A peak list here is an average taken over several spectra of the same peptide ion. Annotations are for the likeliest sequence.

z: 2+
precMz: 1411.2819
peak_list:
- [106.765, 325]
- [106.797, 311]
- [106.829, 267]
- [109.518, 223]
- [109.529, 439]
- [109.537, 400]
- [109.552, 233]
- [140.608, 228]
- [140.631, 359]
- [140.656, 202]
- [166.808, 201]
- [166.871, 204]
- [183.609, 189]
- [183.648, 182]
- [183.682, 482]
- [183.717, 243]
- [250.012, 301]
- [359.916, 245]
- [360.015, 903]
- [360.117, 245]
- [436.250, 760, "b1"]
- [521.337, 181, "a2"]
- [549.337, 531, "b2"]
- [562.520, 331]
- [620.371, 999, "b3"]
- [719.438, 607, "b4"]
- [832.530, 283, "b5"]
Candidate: (+304.21)-MLAVLEQNILWVNPDC(+57.02)GLK(+304.21) (probable, 90%)
PTMs: an iTRAQ 8-plex tag on the N-terminus, carbamidomethylation on C16 and an iTRAQ 8-plex tag on K19
Formula: C113[13C]14H209N31[15N]2O34S2
Explained intensity: 34%
Bond coverage: 5 of 18

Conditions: The sample material stems from Arabidopsis thaliana. Fragmentation used: HCD.